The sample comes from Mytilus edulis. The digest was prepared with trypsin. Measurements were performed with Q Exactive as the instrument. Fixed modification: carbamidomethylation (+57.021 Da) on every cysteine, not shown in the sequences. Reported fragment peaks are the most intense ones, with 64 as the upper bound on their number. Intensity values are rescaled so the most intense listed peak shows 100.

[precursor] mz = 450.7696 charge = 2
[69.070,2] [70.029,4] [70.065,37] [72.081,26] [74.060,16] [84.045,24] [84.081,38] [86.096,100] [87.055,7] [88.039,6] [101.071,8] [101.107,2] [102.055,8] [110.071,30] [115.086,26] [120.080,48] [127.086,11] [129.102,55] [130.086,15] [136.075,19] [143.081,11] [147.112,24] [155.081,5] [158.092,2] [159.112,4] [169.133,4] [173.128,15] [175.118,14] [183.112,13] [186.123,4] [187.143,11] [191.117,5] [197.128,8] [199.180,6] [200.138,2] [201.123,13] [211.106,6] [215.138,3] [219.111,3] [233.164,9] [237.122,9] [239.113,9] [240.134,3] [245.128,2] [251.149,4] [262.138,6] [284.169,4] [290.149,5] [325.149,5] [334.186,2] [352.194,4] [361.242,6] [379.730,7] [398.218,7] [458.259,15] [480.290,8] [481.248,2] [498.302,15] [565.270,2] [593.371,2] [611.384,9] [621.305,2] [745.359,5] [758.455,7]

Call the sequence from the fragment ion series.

The precursor appears at m/z 450.7696 with charge 2+; its neutral mass is 899.525 Da.

The y ions, taken from the C-terminus, build up from water plus a proton (19.018):
y1 147.112: +128.094 = K
y3 361.242: +214.130 = possibly L/I + T
y4 498.302: +137.060 = H
y5 611.384: +113.082 = L/I
y6 758.455: +147.071 = F
Step from the final y ion to the whole peptide (MH+): 142.08 = a gap consistent with A + A

b ladder as read from the N-terminus, with a proton (1.007) as the base:
b2 143.081: +142.074 = a gap consistent with A + A
b3 290.149: +147.068 = F

Reading, N- to C-terminus: [gap 142.074]FLH[gap 214.130]K (unresolved stretches are given as masses). L is written for L/I.

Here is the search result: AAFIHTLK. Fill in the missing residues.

The gap of 142.074 is AA, calculated 142.074.
The gap of 214.130 is TL, calculated 214.132.
Calculated mass 899.523 Da; observed 899.525 Da.

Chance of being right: 0.99
Identified fragments: 86.096 [imm(L/I)], 129.102 [y1-H2O+], 120.080 [imm(F)], 84.081 [imm(K-NH3)], 110.071 [imm(H)], 115.086 [a2+], 147.112 [y1+], 74.060 [imm(T)], 498.302 [y4+], 130.086 [y1-NH3+], 143.081 [b2+], 611.384 [y5+], 480.290 [y4-H2O+], 758.455 [y6+], 398.218 [internal FIH], 379.730 [y6++], 361.242 [y3+], 290.149 [b3+], 352.194 [internal IHT], 334.186 [internal IHT-H2O], 593.371 [y5-H2O+], 101.107 [imm(K)]